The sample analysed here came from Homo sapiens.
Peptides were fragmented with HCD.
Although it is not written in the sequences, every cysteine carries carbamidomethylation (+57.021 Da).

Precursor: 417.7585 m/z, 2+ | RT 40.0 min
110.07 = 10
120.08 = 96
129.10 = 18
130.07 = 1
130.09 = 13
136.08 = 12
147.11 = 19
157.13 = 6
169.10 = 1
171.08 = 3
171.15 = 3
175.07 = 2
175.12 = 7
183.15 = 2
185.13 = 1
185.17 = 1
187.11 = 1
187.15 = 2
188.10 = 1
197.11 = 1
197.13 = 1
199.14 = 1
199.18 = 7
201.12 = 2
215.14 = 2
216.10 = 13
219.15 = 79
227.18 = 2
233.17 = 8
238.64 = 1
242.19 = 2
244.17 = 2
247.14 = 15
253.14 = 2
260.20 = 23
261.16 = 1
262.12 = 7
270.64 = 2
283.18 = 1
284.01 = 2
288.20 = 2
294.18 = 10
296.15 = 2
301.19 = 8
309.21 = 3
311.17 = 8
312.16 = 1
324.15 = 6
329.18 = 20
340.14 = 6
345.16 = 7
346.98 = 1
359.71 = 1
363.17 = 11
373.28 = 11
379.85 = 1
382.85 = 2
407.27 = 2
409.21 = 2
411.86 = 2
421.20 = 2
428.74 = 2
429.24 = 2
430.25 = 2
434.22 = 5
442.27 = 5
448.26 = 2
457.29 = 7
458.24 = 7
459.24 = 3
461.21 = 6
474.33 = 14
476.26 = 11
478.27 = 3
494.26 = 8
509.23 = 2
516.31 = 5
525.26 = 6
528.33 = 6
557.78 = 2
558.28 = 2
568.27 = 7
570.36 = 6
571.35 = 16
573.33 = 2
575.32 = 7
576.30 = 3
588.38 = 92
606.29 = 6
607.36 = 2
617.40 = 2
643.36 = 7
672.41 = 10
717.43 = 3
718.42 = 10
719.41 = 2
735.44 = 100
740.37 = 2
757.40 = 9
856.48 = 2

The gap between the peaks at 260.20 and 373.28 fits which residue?
The peaks are 113.08 apart, matching leucine or isoleucine (L/I) with residue mass 113.08.

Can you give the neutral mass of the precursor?
The expression (m/z − 1.00728) × 2 evaluates to 833.502 Da.

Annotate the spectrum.
147.11 -> y1 +K; 260.20 -> y2 +L; 373.28 -> y3 +L; 474.33 -> y4 +T; 588.38 -> y5 +N; 735.44 -> y6 +F; 247.14 -> b2 +VF; 575.32 -> b5 +NTL; 129.10 -> y1-H2O; 130.09 -> y1-NH3; 242.19 -> y2-H2O; 570.36 -> y5-H2O; 571.35 -> y5-NH3; 717.43 -> y6-H2O; 718.42 -> y6-NH3; 359.71 -> y6-NH3^2; 219.15 -> a2; 187.15 -> int TL-CO; 188.10 -> int NT-CO; 197.13 -> int TL-H2O; 199.18 -> int LL-CO; 215.14 -> int TL; 216.10 -> int NT; 227.18 -> int LL; 262.12 -> int FN; 311.17 -> int NTL-H2O; 329.18 -> int NTL; 345.16 -> int FNT-H2O; 363.17 -> int FNT; 442.27 -> int NTLL; 120.08 -> imm. F

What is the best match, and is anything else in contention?
1. VFNTLLK 99%

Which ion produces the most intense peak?
m/z 735.44 represents y6, namely the last 6 residues (FNTLLK), charge 1+.